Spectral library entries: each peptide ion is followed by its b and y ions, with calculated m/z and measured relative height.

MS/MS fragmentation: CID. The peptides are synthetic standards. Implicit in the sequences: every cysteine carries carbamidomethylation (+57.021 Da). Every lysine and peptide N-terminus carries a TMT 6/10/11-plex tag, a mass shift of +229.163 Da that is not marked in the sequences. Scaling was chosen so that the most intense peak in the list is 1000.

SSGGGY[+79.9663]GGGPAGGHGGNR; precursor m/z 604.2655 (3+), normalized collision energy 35
175.119 -- 20 y1;
270.635 -- 50 y5++;
289.162 -- 10 y2;
299.146 -- 70 y6++;
317.202 -- 50 b1;
327.657 -- 270 y7++;
346.183 -- 150 y3;
363.176 -- 130 y8++;
403.205 -- 550 y4;
404.234 -- 300 b2;
411.702 -- 630 y9++;
440.213 -- 350 y10++;
461.256 -- 10 b3;
468.723 -- 100 y11++;
497.234 -- 100 y12++;
518.277 -- 70 b4;
540.264 -- 330 y5;
575.299 -- 270 b5;
597.285 -- 310 y6;
654.307 -- 1000 y7;
675.770 -- 120 y15++;
704.796 -- 370 b14++;
725.344 -- 230 y8;
733.307 -- 150 b15++;
761.817 -- 80 b16++;
818.328 -- 200 b6;
818.839 -- 190 b17++;
822.397 -- 310 y9;
875.350 -- 130 b7;
879.418 -- 20 y10;
932.371 -- 220 b8;
989.393 -- 430 b9;
993.461 -- 70 y12;
1157.483 -- 160 b11;
1214.504 -- 30 b12

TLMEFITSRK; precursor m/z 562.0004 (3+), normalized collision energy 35
310.208 -- 20 y3++;
331.218 -- 60 b1;
360.732 -- 30 y4++;
376.276 -- 220 y1;
417.274 -- 20 y5++;
444.302 -- 60 b2;
490.808 -- 1000 y6++;
532.377 -- 30 y2;
575.342 -- 70 b3;
619.409 -- 30 y3;
620.850 -- 80 y8++;
654.863 -- 150 b9++;
677.392 -- 240 y9++;
704.385 -- 590 b4;
720.457 -- 40 y4;
833.541 -- 10 y5;
851.453 -- 210 b5;
964.538 -- 50 b6;
980.609 -- 20 y6;
1065.585 -- 20 b7

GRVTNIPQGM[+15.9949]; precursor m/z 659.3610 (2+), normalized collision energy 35
448.186 -- 556 y4;
548.327 -- 556 b8++;
576.838 -- 444 b9++;
757.452 -- 111 b5;
870.536 -- 1000 b6

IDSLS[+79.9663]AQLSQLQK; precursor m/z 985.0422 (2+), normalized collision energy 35
343.254 -- 120 b1;
376.276 -- 320 y1;
458.281 -- 360 b2;
473.300 -- 70 y6++;
504.334 -- 100 y2;
545.313 -- 110 b3;
572.848 -- 40 y8++;
617.418 -- 160 y3;
656.347 -- 30 y9++;
658.397 -- 150 b4;
712.889 -- 20 y10++;
745.477 -- 180 y4;
756.405 -- 50 y11++;
813.919 -- 80 y12++;
825.396 -- 80 b5;
832.509 -- 320 y5;
896.433 -- 50 b6;
945.593 -- 1000 y6;
1024.491 -- 70 b7;
1073.652 -- 130 y7;
1137.575 -- 100 b8;
1144.689 -- 380 y8;
1224.607 -- 10 b9;
1311.687 -- 100 y9;
1352.666 -- 60 b10;
1465.750 -- 60 b11;
1511.803 -- 150 y11;
1593.809 -- 120 b12;
1626.830 -- 30 y12

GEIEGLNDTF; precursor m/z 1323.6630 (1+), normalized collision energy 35
416.234 -- 90 b2;
529.318 -- 100 b3;
658.361 -- 280 b4;
715.382 -- 180 b5;
828.466 -- 200 b6;
942.509 -- 170 b7;
1057.536 -- 1000 b8;
1158.584 -- 180 b9

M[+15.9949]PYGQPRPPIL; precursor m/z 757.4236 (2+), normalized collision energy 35
342.239 -- 20 y3;
377.206 -- 280 b1;
439.292 -- 240 y4;
520.798 -- 10 y9++;
538.281 -- 100 b7++;
569.324 -- 20 y10++;
635.334 -- 50 b9++;
637.322 -- 20 b3;
691.876 -- 220 b10++;
692.445 -- 400 y6;
694.343 -- 30 b4;
820.504 -- 50 y7;
822.402 -- 150 b5;
877.525 -- 60 y8;
1040.589 -- 30 y9;
1075.556 -- 100 b7;
1137.641 -- 1000 y10

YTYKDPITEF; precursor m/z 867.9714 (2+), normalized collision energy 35
393.234 -- 30 b1;
494.281 -- 30 b2;
565.318 -- 1000 b5++;
606.313 -- 80 y5;
613.845 -- 20 b6++;
657.345 -- 20 b3;
670.387 -- 230 b7++;
671.858 -- 20 y9++;
721.340 -- 90 y6;
785.432 -- 350 b9++;
1014.602 -- 30 b4;
1078.598 -- 20 y7;
1129.629 -- 200 b5;
1241.661 -- 10 y8;
1339.766 -- 10 b7;
1342.709 -- 30 y9

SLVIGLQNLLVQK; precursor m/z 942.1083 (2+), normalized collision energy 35
317.202 -- 160 b1;
376.276 -- 200 y1;
430.286 -- 390 b2;
504.334 -- 360 y2;
529.355 -- 790 b3;
603.403 -- 340 y3;
642.439 -- 550 b4;
699.460 -- 400 b5;
716.487 -- 310 y4;
784.011 -- 20 y12++;
812.544 -- 340 b6;
829.571 -- 220 y5;
1054.646 -- 290 b8;
1071.672 -- 300 y7;
1167.730 -- 320 b9;
1184.756 -- 160 y8;
1241.778 -- 1000 y9;
1280.814 -- 260 b10;
1354.862 -- 540 y10;
1379.882 -- 260 b11;
1453.930 -- 150 y11;
1507.941 -- 100 b12;
1567.014 -- 70 y12

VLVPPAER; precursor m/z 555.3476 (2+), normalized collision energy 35
175.119 -- 210 y1;
304.162 -- 10 y2;
329.239 -- 470 b1;
442.323 -- 740 b2;
472.251 -- 40 y4;
569.304 -- 1000 y5;
638.444 -- 30 b4;
668.373 -- 400 y6;
781.457 -- 990 y7;
806.534 -- 100 b6;
935.576 -- 290 b7

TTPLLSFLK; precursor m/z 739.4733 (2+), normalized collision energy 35
331.218 -- 220 b1;
376.276 -- 280 y1;
432.266 -- 400 b2;
489.360 -- 180 y2;
529.318 -- 20 b3;
574.368 -- 30 y8++;
636.428 -- 200 y3;
642.402 -- 220 b4;
723.460 -- 450 y4;
755.486 -- 220 b5;
836.544 -- 180 y5;
842.518 -- 130 b6;
949.628 -- 50 y6;
989.587 -- 110 b7;
1046.681 -- 1000 y7;
1102.671 -- 170 b8;
1147.729 -- 240 y8

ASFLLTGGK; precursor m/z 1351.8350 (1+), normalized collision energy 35
376.276 -- 20 y1;
388.239 -- 70 b2;
433.297 -- 110 y2;
490.319 -- 390 y3;
535.308 -- 440 b3;
591.366 -- 650 y4;
648.392 -- 1000 b4;
704.450 -- 530 y5;
761.476 -- 990 b5;
817.534 -- 380 y6;
862.524 -- 720 b6;
919.545 -- 290 b7;
964.603 -- 370 y7;
976.567 -- 380 b8;
1051.635 -- 1000 y8